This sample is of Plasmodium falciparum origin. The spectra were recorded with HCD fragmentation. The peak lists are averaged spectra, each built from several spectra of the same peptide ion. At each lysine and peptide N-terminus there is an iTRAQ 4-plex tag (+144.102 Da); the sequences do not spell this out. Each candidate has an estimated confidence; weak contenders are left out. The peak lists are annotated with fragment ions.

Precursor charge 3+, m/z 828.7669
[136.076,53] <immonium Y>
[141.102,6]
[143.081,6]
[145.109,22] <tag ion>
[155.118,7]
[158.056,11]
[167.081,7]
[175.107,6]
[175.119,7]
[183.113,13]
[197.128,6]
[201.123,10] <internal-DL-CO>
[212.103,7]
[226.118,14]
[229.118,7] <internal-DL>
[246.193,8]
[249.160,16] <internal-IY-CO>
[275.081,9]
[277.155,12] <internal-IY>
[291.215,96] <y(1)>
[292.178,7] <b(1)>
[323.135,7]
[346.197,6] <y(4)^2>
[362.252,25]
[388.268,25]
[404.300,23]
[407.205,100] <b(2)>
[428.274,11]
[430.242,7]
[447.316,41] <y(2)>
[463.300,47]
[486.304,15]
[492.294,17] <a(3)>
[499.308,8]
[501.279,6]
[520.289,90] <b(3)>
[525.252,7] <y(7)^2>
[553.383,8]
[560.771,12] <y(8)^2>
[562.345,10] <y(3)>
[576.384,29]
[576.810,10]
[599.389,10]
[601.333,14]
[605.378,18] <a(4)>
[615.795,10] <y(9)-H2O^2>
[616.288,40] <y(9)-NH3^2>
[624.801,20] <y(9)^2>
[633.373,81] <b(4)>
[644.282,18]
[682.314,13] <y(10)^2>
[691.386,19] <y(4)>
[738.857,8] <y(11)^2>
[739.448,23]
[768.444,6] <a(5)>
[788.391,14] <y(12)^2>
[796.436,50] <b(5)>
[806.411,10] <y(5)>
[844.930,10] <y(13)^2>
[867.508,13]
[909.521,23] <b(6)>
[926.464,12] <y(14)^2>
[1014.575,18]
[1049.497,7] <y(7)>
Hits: {"FDLIYLVIDQANEDEDRK": 0.99}
Modifications: only the fixed ones; Elemental formula: C105[13C]6H174N26[15N]2O36; Theoretical neutral mass: 2483.2788 Da; Matched intensity: 67%; Bonds covered: 16 of 17; Order not fixed by the main ion series: N12-E13